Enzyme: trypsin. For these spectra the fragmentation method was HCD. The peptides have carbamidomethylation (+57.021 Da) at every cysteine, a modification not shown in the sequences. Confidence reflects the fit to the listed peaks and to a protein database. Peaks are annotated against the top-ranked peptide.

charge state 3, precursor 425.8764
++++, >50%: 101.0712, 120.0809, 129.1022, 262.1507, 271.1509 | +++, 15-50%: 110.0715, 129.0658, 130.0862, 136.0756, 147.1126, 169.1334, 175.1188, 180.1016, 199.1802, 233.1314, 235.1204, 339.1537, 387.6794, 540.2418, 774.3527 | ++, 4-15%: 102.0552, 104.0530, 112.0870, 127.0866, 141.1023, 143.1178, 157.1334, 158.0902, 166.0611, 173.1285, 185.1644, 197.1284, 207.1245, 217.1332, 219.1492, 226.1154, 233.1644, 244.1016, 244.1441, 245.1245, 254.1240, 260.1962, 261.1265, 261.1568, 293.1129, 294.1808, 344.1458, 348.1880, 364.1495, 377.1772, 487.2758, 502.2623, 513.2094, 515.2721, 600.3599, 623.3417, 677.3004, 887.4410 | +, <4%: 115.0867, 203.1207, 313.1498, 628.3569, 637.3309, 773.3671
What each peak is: 262.1507 -> y2, 101.0712 -> a2, 110.0715 -> H immonium, 136.0756 -> Y immonium, 774.3527 -> y6, 175.1188 -> y1, 339.1537 -> y5++, 129.0658 -> b2, 387.6794 -> y6++, 540.2418 -> y4, 377.1772 -> y3, 104.0530 -> M immonium, 677.3004 -> y5, 112.0870 -> R-NH3 immonium, 158.0902 -> y1-NH3, 513.2094 -> internal-PHYN[Deamidated], 245.1245 -> y2-NH3, 887.4410 -> y7
Top hit: GALM[Oxidation]LPHYN[Deamidated]SR
Assignment confidence: 99%
Molecular formula: C55H86N16O17S | Precursor error: -0.3 ppm | Explained intensity: 36% | Cleavages seen: 8 of 10 | Observed mass: 1274.607 Da | Order not fixed by the main ion series: G1-A2, L3-M4